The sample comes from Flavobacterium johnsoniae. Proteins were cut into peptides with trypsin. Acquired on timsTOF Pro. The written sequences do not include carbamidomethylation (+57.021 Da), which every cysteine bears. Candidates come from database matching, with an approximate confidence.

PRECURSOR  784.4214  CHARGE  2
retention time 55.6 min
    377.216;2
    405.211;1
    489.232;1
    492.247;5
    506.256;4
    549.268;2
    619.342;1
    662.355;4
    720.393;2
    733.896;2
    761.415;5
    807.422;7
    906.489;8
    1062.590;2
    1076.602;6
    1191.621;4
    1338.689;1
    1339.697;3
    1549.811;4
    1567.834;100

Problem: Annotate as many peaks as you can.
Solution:
- b3, 377.216
- y4, 405.211
- y5-NH3, 489.232
- b4, 492.247
- y5, 506.256
- b5, 549.268
- y6, 619.342
- b6, 662.355
- y7, 720.393
- y14 2+, 733.896
- b7, 761.415
- y8, 807.422
- y9, 906.489
- b10, 1062.590
- y11, 1076.602
- y12, 1191.621
- y13, 1338.689
- parent, 1567.834

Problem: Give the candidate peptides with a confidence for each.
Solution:
1. TKFDGIVSTITSNGK [0.99]